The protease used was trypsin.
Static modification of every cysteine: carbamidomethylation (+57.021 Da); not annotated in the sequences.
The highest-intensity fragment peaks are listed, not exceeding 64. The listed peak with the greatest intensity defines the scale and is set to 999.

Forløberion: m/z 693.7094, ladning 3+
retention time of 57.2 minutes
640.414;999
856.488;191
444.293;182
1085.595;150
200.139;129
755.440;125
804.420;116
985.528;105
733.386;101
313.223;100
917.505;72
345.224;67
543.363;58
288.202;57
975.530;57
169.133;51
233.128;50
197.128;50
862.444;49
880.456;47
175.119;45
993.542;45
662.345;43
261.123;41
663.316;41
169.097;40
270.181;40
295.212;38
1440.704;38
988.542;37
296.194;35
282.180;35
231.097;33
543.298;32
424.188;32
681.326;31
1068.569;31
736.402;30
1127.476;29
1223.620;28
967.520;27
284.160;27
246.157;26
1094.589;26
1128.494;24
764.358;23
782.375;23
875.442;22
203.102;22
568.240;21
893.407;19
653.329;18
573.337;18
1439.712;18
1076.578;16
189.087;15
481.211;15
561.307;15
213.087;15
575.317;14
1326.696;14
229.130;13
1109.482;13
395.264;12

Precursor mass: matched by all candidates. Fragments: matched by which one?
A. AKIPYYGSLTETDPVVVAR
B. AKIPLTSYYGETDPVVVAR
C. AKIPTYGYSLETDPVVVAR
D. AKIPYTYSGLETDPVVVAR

A: AKIPYYGSLTETDPVVVAR. Matched b and y fragment ions: 18 for A, 14 for B, 14 for C and 15 for D.

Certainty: secure
Peak identities:
175.119,y(1)
197.128,b(4)-NH3(2+)
200.139,b(2)
203.102,int. TE-CO
213.087,int. DP
229.130,y(2)-NH3
231.097,int. TE
233.128,int. PY-CO
246.157,y(2)
261.123,int. PY
270.181,int. VVA
295.212,b(3)-H2O
296.194,b(3)-NH3
313.223,b(3)
345.224,y(3)
395.264,int. PVVV
424.188,int. PYY
444.293,y(4)
481.211,int. PYYG
543.363,y(5)
568.240,int. PYYGS
573.337,b(5)
640.414,y(6)
681.326,int. PYYGSL
736.402,b(6)
755.440,y(7)
856.488,y(8)
862.444,b(8)-H2O
875.442,y(16)-NH3(2+)
880.456,b(8)
967.520,y(9)-H2O
975.530,b(9)-H2O
985.528,y(9)
993.542,b(9)
1068.569,y(10)-H2O
1076.578,b(10)-H2O
1094.589,b(10)
1223.620,b(11)
1326.696,y(13)-NH3
1439.712,b(13)